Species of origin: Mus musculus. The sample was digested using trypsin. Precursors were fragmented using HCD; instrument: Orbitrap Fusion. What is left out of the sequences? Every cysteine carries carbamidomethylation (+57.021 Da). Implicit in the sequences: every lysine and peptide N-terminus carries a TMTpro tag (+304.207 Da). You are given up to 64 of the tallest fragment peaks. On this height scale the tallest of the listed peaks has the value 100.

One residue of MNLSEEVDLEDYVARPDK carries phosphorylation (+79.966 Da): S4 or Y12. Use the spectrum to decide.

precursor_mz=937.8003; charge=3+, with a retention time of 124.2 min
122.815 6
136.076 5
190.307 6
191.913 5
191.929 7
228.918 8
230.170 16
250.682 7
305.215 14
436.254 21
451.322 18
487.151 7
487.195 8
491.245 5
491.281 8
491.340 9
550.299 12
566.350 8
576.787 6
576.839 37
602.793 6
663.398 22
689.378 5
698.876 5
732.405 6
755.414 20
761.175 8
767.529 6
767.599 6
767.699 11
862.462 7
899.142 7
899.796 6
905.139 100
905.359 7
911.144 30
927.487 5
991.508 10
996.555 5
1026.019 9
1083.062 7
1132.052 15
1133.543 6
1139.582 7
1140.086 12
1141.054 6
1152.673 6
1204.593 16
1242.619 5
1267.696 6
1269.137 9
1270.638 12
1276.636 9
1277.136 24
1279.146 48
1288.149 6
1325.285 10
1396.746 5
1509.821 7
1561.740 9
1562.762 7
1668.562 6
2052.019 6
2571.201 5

It is S4, and not Y12, that fits y7++ at 576.839, y10++ at 755.414 and y14++ at 991.508. The site turns out to be S4: MNLS[Phospho]EEVDLEDYVARPDK.

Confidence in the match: near certain, 99%
Assigned peaks:
ion	m/z
Y immonium	136.08
cleaved tag	305.22
b1	436.25
y1	451.32
b2	550.30
y2	566.35
y7++	576.84
y3	663.40
y9++	698.88
b4-H3PO4	732.41
y10++	755.41
y12++	862.46
p-H3PO4+++	905.14
y14++	991.51
b15-H3PO4++	1026.02
b17-H3PO4++	1132.05
y17-H3PO4++	1139.58
y17-H3PO4++ isotope	1140.09
y7	1152.67
b8-H3PO4	1204.59
y8	1267.70
y9	1396.75
y10	1509.82
b11-H3PO4	1561.74